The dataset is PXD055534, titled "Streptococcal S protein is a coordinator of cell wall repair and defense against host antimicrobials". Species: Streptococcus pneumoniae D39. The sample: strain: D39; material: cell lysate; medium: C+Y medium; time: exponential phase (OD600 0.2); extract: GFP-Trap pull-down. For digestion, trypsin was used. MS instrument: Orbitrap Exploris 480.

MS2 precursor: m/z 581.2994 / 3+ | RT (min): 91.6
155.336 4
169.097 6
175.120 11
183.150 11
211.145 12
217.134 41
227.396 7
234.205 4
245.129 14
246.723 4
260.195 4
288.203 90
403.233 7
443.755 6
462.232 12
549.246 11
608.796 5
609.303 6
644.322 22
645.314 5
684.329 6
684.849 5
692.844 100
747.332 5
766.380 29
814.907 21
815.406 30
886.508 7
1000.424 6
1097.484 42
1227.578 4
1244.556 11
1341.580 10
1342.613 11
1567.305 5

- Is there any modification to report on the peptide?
  No, nothing to report.

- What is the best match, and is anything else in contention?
  IPFPALAERDNDDIR
Estimated confidence: 0.99
Competing matches: none close

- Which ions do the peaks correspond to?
  internal-PA = 169.097, y(1) = 175.120, a(2) = 183.150, b(2) = 211.145, internal-PF-CO = 217.134, internal-PF = 245.129, y(2) = 288.203, y(3) = 403.233, y(12)+++ = 462.232, y(10)++ = 608.796, y(10)++ isotope = 609.303, y(11)++ = 644.322, y(12)-NH3++ = 684.329, y(12)++ = 692.844, y(6) = 747.332, y(13)++ = 766.380, y(14)++ = 814.907, y(14)++ isotope = 815.406